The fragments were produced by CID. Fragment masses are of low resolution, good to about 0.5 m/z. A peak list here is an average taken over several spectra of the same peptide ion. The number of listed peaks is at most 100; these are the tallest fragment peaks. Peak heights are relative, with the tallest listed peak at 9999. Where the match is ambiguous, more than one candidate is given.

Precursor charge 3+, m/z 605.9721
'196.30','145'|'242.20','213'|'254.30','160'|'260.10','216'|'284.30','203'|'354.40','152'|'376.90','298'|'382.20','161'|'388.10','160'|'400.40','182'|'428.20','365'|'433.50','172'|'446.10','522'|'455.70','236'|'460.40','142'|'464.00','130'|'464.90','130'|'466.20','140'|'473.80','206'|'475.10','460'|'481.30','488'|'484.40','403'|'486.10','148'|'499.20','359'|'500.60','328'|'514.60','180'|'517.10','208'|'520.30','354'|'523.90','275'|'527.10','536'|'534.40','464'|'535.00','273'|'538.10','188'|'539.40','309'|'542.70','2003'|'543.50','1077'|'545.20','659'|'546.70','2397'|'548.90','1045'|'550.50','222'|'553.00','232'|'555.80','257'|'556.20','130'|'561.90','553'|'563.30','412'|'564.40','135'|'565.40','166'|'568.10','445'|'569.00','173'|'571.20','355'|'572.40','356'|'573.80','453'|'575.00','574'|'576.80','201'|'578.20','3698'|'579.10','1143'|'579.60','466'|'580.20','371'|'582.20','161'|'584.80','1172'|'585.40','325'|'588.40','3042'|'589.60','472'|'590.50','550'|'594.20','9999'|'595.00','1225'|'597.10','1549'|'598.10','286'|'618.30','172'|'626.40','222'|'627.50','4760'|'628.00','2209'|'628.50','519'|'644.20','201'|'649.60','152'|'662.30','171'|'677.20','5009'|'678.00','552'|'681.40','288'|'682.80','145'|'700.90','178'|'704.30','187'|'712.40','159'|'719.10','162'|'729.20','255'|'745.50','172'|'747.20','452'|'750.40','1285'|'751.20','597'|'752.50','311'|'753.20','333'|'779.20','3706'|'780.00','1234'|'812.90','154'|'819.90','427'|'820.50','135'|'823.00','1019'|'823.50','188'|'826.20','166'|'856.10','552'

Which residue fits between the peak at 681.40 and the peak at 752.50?
Difference 71.10, in line with alanine (A) (residue mass 71.04).

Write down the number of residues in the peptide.
The peptide is 18 residues long.

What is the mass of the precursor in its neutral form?
1814.894 Da, which is the difference m/z − 1.00728 multiplied by 3.

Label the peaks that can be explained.
y6 681.40
y7 +A 752.50
y11²⁺ 578.20
y12²⁺ +V 627.50
y13²⁺ +V 677.20
y14²⁺ +M[+15.9949] 750.40
y15²⁺ +G 779.20
y16³⁺ +S 548.90
b3 +DGS 260.10
b6 +GM[+15.9949]V 563.30
b6 M+1 564.40

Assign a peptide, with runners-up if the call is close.
DGSGM[+15.9949]VVSTTIAAHNALR (very strong)

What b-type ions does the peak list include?
b3 and b6.

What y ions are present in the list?
y6, y7, y11, y12, y13, y14, y15 and y16.

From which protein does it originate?
Uncharacterized protein tam1 (tam1, G2TRJ4), residues 84 to 101.